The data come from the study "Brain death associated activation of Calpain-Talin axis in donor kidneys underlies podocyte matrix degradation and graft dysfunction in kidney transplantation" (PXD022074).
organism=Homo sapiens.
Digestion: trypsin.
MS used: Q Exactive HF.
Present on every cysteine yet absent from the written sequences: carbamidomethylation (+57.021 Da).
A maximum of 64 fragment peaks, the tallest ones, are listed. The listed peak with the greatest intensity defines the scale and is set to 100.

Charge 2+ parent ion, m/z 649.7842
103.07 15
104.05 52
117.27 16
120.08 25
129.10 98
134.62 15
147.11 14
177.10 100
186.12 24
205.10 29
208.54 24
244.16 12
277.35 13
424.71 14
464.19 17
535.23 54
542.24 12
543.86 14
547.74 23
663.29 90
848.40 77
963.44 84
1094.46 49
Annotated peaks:
* 104.05 = immonium M
* 120.08 = immonium F
* 177.10 = a2
* 186.12 = int(GK)
* 205.10 = b2
* 424.71 = y7++
* 464.19 = y3
* 535.23 = y4
* 547.74 = y9++
* 663.29 = y5
* 848.40 = y7
* 963.44 = y8
* 1094.46 = y9
Suggested sequence: GFMDGKQACER (0.99)
PTMs: only the fixed ones
Chemical formula: C52H83N17O18S2
Monoisotopic mass: 1297.5543 Da
Mass error: -0.4 ppm
Intensity explained: 73%
Bond coverage: 6 of 10
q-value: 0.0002
From protein: Myosin-10 (MYH10, P35580)
Protein's organism: Homo sapiens